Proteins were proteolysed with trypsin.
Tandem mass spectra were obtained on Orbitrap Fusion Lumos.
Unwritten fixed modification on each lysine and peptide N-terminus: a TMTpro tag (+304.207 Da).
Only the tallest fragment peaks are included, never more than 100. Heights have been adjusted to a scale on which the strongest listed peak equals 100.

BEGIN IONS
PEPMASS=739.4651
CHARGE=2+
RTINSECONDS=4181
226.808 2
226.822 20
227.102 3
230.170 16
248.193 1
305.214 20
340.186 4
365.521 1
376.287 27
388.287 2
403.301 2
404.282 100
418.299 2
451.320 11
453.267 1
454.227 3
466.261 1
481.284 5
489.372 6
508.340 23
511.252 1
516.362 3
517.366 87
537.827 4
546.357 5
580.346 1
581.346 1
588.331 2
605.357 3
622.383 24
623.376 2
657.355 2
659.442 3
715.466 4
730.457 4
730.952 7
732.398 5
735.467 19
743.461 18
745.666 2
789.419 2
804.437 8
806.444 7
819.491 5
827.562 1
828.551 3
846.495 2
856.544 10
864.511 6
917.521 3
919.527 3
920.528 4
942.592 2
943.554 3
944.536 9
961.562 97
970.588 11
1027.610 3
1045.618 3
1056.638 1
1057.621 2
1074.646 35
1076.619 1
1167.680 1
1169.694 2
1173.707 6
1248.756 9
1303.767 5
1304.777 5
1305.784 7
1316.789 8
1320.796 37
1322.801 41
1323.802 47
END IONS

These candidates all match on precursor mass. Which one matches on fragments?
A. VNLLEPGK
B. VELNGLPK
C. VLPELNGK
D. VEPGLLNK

Candidate C. Looking at matched b and y ions, we get 7 for A, 5 for B, 15 for C and 5 for D.

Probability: 0.95
Peaks accounted for: 404.28 is b1 | 961.56 is y6 | 517.37 is b2 | 1074.65 is y7 | 376.29 is a1 | 622.38 is y3 | 508.34 is y2 | 305.21 is intact tag | 735.47 is y4 | 743.46 is b4 | 451.32 is y1 | 970.59 is b6 | 856.54 is b5 | 944.54 is y6-17 | 730.95 is precursor-17(2+) | 489.37 is a2 | 864.51 is y5 | 481.28 is y6(2+) | 715.47 is a4 | 340.19 is internal LPE | 730.46 is precursor-18(2+) | 537.83 is y7(2+) | 1027.61 is b7 | 227.10 is internal PE | 605.36 is y3-17 | 828.55 is a5 | 943.55 is y6-18 | 454.23 is internal PELN | 1057.62 is y7-17 | 942.59 is a6 | 846.50 is y5-18 | 453.27 is internal LPEL | 511.25 is internal PELNG | 1056.64 is y7-18